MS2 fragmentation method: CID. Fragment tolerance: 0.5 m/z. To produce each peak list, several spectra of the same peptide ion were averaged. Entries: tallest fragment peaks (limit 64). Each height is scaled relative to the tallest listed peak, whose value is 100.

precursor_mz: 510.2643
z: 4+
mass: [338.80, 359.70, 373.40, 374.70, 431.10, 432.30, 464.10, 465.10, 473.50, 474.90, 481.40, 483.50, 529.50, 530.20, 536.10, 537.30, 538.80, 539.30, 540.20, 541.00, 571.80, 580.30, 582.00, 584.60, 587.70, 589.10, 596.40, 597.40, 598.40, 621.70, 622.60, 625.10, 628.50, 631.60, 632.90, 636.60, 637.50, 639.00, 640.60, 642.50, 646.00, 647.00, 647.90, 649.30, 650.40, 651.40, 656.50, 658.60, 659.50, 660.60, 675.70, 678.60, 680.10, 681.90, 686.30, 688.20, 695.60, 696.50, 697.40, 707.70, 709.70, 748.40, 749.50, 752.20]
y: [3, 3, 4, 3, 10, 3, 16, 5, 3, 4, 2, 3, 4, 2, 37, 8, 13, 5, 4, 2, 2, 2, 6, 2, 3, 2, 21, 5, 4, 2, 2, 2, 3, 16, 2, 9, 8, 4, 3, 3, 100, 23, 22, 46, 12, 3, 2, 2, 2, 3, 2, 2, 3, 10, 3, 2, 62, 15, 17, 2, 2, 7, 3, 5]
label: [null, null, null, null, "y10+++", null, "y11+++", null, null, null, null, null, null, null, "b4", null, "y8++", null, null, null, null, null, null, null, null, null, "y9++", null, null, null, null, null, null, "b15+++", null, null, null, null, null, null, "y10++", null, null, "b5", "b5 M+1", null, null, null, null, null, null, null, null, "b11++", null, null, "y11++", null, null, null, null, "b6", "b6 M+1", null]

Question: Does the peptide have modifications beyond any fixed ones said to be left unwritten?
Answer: No modification to report.

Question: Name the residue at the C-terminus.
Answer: K, lysine.

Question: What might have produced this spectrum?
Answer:
  RTDYLVVDDREFPREK, very high

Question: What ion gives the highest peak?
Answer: mz=646.00; ion=y10++; description=the last 10 residues (VDDREFPREK), charge 2+

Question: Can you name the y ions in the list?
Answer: y8, y9, y10 and y11.

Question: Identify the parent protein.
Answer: UDP-glucose:glycoprotein glucosyltransferase (gpt1, Q09140), residues 226 to 241.

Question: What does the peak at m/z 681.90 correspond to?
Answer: The signal at m/z 681.90 corresponds to b11++, namely the first 11 residues (RTDYLVVDDRE), charge 2+.